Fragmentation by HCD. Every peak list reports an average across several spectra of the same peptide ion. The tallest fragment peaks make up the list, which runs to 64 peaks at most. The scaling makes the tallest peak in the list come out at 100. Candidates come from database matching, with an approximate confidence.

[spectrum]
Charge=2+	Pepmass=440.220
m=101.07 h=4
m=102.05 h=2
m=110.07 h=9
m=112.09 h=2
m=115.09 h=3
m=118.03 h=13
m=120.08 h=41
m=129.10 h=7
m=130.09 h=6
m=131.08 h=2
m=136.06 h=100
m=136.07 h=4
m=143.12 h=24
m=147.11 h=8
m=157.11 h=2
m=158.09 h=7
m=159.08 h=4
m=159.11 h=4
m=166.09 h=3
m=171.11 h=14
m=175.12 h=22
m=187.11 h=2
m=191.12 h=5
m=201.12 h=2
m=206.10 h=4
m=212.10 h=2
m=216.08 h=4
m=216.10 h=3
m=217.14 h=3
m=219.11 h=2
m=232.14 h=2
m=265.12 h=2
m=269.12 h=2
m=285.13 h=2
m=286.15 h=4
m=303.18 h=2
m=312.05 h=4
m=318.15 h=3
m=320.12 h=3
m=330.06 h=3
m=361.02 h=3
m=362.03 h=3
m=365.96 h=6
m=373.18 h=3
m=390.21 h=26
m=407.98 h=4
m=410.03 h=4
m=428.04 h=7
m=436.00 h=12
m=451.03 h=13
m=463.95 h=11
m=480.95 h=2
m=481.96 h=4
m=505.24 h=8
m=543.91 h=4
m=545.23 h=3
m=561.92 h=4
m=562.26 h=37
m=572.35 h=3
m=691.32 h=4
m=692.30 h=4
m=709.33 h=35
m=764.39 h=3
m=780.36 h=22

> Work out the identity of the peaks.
{"175.12": "y1", "303.18": "y2", "390.21": "y3", "505.24": "y4", "562.26": "y5", "709.33": "y6", "780.36": "y7", "171.11": "b2", "157.11": "y1-H2O", "158.09": "y1-NH3", "286.15": "y2-NH3", "373.18": "y3-NH3", "545.23": "y5-NH3", "691.32": "y6-H2O", "692.30": "y6-NH3", "143.12": "a2", "191.12": "internal AF-CO", "216.10": "internal SQ", "219.11": "internal AF", "320.12": "internal FGD", "101.07": "Imm-Q", "112.09": "Imm-R-NH3", "120.08": "Imm-F"}

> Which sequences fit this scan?
* VAFGDSQR (0.99)

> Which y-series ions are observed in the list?
y1, y2, y3, y4, y5, y6 and y7.

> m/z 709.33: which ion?
The ion at m/z 709.33 is y6, corresponding to the last 6 residues (FGDSQR), charge 1+.

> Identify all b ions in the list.
b2.